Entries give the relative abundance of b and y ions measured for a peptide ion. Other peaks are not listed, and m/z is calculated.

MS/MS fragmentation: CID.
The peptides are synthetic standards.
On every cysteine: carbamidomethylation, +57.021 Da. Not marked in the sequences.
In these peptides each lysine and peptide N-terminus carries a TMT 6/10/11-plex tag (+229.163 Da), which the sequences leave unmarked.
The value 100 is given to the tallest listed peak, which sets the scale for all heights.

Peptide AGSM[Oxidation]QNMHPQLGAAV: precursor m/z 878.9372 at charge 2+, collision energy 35
(396.72, 3) = y8²⁺
(430.27, 5) = y5
(519.26, 2) = y10²⁺
(551.75, 12) = b8²⁺
(558.32, 2) = y6
(592.30, 5) = b4
(655.38, 75) = y7
(656.81, 22) = y12²⁺
(664.31, 39) = b10²⁺
(720.35, 3) = b5
(720.85, 56) = b11²⁺
(728.84, 2) = y14²⁺
(749.36, 37) = b12²⁺
(784.88, 92) = b13²⁺
(792.44, 10) = y8
(820.40, 75) = b14²⁺
(834.40, 10) = b6
(923.48, 2) = y9
(965.44, 15) = b7
(1037.52, 3) = y10
(1102.50, 100) = b8
(1327.61, 2) = b10
(1456.67, 2) = y14

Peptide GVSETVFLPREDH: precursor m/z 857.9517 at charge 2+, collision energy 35
(386.26, 1) = b2
(400.15, 2) = y3
(602.33, 3) = b4
(653.30, 3) = y5
(658.38, 3) = b10²⁺
(703.38, 2) = b5
(722.90, 4) = b11²⁺
(766.38, 2) = y6
(780.42, 100) = b12²⁺
(802.45, 4) = b6
(913.45, 2) = y7
(949.52, 5) = b7
(1012.52, 1) = y8
(1062.60, 7) = b8
(1113.57, 2) = y9
(1329.64, 1) = y11
(1559.83, 4) = b12

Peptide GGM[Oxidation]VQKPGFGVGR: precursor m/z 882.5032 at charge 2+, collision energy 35
(287.19, 2) = b1
(344.21, 5) = b2
(388.23, 5) = y4
(491.25, 4) = b3
(523.82, 2) = y8²⁺
(535.30, 6) = y5
(538.32, 3) = b6²⁺
(586.85, 1) = b7²⁺
(587.85, 6) = y9²⁺
(590.32, 5) = b4
(592.32, 5) = y6
(637.38, 4) = y10²⁺
(689.37, 100) = y7
(710.90, 3) = y11²⁺
(717.40, 8) = b10²⁺
(718.38, 11) = b5
(739.41, 3) = y12²⁺
(766.94, 7) = b11²⁺
(795.45, 11) = b12²⁺
(1046.63, 23) = y8
(1075.63, 40) = b6
(1172.69, 1) = b7
(1174.69, 12) = y9
(1229.71, 1) = b8
(1273.76, 8) = y10
(1376.78, 5) = b9
(1420.79, 1) = y11
(1532.87, 3) = b11
(1589.89, 7) = b12

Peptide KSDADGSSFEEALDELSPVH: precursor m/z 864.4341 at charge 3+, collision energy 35
(352.20, 16) = y3
(395.25, 24) = b3²⁺
(430.77, 2) = b4²⁺
(439.23, 10) = y4
(488.28, 58) = b5²⁺
(516.79, 4) = b6²⁺
(552.31, 5) = y5
(555.28, 2) = y10²⁺
(560.31, 5) = b7²⁺
(587.43, 4) = b1
(603.82, 8) = b8²⁺
(674.46, 2) = b2
(677.36, 14) = b9²⁺
(681.36, 13) = y6
(693.33, 1) = y12²⁺
(741.88, 29) = b10²⁺
(780.36, 2) = y14²⁺
(789.49, 14) = b3
(796.38, 16) = y7
(806.40, 64) = b11²⁺
(808.88, 2) = y15²⁺
(841.92, 54) = b12²⁺
(898.46, 35) = b13²⁺
(909.47, 9) = y8
(955.97, 100) = b14²⁺
(959.42, 5) = y18²⁺
(975.55, 19) = b5
(980.50, 10) = y9
(1002.94, 2) = y19²⁺
(1020.49, 72) = b15²⁺
(1032.57, 3) = b6
(1077.04, 54) = b16²⁺
(1109.55, 7) = y10
(1119.60, 4) = b7
(1120.55, 67) = b17²⁺
(1169.08, 2) = b18²⁺
(1206.64, 2) = b8
(1218.61, 54) = b19²⁺
(1238.59, 5) = y11
(1353.71, 2) = b9
(1385.66, 2) = y12
(1472.69, 1) = y13
(1482.75, 2) = b10
(1611.79, 1) = b11
(1616.74, 9) = y15
(1682.83, 1) = b12
(1802.81, 3) = y17

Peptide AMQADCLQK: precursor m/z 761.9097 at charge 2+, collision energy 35
(301.21, 20) = b1
(376.28, 33) = y1
(432.25, 20) = b2
(504.33, 20) = y2
(560.31, 33) = b3
(617.42, 11) = y3
(631.34, 26) = b4
(746.37, 100) = b5
(777.45, 91) = y4
(892.48, 24) = y5
(906.40, 17) = b6
(963.51, 37) = y6
(1019.49, 13) = b7
(1091.57, 24) = y7
(1147.54, 22) = b8
(1222.61, 28) = y8